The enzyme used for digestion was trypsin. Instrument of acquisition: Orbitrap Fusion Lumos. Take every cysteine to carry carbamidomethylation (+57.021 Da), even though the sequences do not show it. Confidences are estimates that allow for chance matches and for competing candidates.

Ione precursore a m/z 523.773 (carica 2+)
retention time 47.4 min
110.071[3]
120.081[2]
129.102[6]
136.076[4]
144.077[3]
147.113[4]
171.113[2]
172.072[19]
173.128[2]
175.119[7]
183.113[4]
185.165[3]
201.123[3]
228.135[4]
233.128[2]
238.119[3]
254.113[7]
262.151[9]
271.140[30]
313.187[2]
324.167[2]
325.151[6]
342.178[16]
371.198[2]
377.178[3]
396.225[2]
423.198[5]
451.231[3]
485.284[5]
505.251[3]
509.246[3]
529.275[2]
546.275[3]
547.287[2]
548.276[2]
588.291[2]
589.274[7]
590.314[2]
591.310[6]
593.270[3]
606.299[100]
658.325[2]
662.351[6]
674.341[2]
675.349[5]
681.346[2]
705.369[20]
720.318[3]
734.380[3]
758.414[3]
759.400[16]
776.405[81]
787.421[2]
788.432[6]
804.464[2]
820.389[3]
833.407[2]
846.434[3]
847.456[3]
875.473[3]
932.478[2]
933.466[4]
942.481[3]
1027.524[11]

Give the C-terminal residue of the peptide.
Arginine, written R.

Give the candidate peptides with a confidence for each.
NGVAVPYGGGR
Chance of being right: 0.99

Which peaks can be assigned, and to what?
Y immonium (136.076), a2 (144.077), internal-VA (171.113), b2 (172.072), y1 (175.119), internal-GVA (228.135), b3-NH3 (254.113), b3 (271.140), b4-H2O (324.167), b4-NH3 (325.151), b4 (342.178), y5 (509.246), y6-NH3 (589.274), y6 (606.299), y7 (705.369), y8 (776.405), y9 (875.473)